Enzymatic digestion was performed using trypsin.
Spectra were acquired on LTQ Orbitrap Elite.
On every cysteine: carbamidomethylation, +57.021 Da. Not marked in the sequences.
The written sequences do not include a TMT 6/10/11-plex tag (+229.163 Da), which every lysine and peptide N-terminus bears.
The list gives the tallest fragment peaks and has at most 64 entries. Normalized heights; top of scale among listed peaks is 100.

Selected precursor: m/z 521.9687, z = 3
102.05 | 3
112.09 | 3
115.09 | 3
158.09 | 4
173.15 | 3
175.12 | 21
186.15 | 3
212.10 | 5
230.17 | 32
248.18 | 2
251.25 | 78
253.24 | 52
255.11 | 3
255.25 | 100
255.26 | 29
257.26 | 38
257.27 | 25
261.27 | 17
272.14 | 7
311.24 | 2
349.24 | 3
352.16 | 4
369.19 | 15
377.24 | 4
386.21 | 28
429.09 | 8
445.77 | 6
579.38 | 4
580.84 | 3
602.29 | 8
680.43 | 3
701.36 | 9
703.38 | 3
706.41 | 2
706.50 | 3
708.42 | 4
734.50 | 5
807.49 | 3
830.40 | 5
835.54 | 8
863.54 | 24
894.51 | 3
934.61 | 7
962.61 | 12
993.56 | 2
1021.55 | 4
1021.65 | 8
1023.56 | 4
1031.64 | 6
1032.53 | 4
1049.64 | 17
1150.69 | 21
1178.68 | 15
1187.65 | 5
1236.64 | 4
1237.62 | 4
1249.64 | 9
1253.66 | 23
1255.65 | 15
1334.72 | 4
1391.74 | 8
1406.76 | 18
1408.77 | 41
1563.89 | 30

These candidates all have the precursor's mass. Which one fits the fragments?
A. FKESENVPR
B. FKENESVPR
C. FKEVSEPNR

Option C. b and y ions matched to peaks: 7 for A, 7 for B and 12 for C.

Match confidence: confident
Peak assignments: 175.12 = y1, 386.21 = y3, 602.29 = y5, 701.36 = y6, 830.40 = y7, 1187.65 = y8, 377.24 = b1, 734.50 = b2, 863.54 = b3, 962.61 = b4, 1049.64 = b5, 1178.68 = b6, 158.09 = y1-17, 272.14 = y2-17, 369.19 = y3-17, 1031.64 = b5-18, 580.84 = b6-18^2, 349.24 = a1, 706.50 = a2, 835.54 = a3, 934.61 = a4, 1021.65 = a5, 1150.69 = a6, 1563.89 = precursor, 102.05 = imm(E), 112.09 = imm(R-17), 230.17 = cleaved tag